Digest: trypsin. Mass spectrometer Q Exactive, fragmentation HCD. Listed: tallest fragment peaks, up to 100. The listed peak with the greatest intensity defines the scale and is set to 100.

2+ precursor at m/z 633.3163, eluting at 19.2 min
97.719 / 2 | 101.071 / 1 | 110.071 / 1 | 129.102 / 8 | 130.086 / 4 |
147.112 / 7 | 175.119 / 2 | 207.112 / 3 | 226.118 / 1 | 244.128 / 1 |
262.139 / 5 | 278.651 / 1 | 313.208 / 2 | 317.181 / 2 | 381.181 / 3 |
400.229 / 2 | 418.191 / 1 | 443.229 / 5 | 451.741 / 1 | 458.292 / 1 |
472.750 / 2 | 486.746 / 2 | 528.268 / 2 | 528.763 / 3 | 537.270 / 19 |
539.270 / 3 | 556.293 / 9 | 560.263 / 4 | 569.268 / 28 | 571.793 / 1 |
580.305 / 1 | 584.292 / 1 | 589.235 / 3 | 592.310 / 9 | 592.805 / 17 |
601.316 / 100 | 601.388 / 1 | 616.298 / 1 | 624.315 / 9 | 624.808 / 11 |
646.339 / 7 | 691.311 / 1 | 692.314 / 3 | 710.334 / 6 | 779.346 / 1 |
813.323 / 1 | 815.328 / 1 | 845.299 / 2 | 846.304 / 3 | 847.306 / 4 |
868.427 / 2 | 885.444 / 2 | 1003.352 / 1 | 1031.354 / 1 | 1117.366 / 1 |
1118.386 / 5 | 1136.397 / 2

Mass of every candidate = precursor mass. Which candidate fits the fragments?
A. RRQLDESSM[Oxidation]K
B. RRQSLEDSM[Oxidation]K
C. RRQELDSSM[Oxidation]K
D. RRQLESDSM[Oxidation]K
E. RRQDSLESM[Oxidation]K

Option E. Looking at matched b and y ions, we get 7 for A, 7 for B, 7 for C, 7 for D and 9 for E.

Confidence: firm
Annotation:
  101.071 Q immonium
  129.102 y1-18
  130.086 y1-17
  147.112 y1
  313.208 b2
  317.181 y3-64
  381.181 y3
  443.229 b7(2+)
  486.746 b8(2+)
  539.270 b4-17
  556.293 b4
  560.263 b9(2+)
  601.316 prec-64(2+)
  624.315 prec-18(2+)
  646.339 y6-64
  710.334 y6
  868.427 b7-17
  885.444 b7